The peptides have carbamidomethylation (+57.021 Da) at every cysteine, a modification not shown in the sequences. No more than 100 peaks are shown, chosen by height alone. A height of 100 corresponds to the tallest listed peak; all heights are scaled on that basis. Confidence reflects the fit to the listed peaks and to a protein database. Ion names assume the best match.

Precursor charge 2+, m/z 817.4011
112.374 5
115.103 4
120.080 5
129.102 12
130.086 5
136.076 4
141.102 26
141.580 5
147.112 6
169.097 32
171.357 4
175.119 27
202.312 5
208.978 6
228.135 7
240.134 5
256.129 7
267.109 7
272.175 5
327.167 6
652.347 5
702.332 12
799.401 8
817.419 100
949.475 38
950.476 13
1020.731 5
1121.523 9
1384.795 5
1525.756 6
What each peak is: 175.119: y1, 652.347: y6, 949.475: y9, 1121.523: y11, 169.097: b2, 240.134: b3, 327.167: b4, 141.102: a2, 256.129: int. PAS, 136.076: imm(Y), 950.476: y9 13C
Leading candidate: APASSVGDPAEYGTGVR
Confidence: probable, 90%
Other candidates: none
Elemental formula: C69H108N20O26 | Theoretical neutral mass: 1632.7744 Da | Bond coverage: 7 of 16 | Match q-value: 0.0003 | Protein: Uncharacterized protein (CHLRE_09g389150v5, A0A2K3DDM6) | Precursor neutral mass: 1632.788 Da

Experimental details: Sample from Chlamydomonas reinhardtii. The sample: strain: M32; genotype: wild type; material: isolated cilia. Proteolysis: trypsin. Peptides were fragmented with HCD and the spectra were recorded on Q Exactive HF.